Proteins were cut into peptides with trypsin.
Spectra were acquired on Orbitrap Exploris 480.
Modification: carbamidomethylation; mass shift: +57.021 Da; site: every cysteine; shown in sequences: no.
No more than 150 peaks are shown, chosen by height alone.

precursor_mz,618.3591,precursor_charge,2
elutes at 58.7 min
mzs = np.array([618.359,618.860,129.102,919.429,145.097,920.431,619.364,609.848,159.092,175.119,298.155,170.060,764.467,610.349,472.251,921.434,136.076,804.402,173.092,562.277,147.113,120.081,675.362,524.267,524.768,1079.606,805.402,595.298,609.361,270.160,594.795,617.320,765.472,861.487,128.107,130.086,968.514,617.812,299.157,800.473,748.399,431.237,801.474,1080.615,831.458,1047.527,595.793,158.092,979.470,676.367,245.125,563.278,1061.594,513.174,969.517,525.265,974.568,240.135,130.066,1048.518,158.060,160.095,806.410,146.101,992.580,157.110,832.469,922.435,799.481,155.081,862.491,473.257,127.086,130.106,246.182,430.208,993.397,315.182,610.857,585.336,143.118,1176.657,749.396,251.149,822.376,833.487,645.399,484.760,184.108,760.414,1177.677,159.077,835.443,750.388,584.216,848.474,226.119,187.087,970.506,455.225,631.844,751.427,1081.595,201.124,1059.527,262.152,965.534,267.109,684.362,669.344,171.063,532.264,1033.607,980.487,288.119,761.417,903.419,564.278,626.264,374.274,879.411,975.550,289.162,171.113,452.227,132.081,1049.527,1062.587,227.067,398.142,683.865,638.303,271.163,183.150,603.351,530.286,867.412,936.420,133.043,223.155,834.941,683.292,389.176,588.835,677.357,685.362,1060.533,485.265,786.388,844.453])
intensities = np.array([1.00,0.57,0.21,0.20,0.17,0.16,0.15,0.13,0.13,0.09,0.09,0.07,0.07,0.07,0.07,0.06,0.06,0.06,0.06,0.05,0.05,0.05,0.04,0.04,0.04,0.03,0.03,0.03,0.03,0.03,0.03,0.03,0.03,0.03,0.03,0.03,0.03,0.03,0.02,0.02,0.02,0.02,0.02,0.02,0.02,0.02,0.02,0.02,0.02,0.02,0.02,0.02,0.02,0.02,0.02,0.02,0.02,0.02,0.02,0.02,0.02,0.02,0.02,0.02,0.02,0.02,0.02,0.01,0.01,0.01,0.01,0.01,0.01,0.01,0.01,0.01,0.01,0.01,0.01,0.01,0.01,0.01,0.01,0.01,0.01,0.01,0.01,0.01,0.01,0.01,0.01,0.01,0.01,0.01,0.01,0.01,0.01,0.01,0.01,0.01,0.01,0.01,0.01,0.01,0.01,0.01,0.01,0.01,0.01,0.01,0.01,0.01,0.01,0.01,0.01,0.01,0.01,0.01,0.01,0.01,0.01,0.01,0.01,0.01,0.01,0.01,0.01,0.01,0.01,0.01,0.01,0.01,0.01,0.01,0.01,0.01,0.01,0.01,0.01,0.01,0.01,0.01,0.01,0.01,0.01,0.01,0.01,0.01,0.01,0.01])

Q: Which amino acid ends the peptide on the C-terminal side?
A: It is arginine (R).

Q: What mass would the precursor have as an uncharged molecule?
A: Taking the proton mass 1.00728 off the m/z and then multiplying by 2 gives 1234.704 Da.

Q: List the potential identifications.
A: RSLDLYLLSR
Reliability: 99%
Could also be: n/a

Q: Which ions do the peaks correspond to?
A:
| m/z | ion |
|---|---|
| 136.08 | imm Y |
| 157.11 | y1-H2O |
| 158.09 | y1-NH3 |
| 175.12 | y1 |
| 245.13 | y2-NH3 |
| 262.15 | y2 |
| 455.23 | b4-NH3 |
| 472.25 | b4 |
| 473.26 | b4 iso1 |
| 585.34 | b5 |
| 609.36 | prec-H2O^2 |
| 609.85 | prec-NH3^2 |
| 610.35 | prec-NH3^2 iso1 |
| 618.36 | prec^2 |
| 618.86 | prec^2 iso1 |
| 619.36 | prec^2 iso2 |
| 748.40 | b6 |
| 749.40 | b6 iso1 |
| 764.47 | y6 |
| 765.47 | y6 iso1 |
| 833.49 | a7 |
| 844.45 | b7-NH3 |
| 861.49 | b7 |
| 862.49 | b7 iso1 |
| 974.57 | b8 |
| 975.55 | y8-NH3 |
| 992.58 | y8 |
| 1033.61 | a9 |
| 1061.59 | b9 |
| 1079.61 | y9 |
| 1080.62 | y9 iso1 |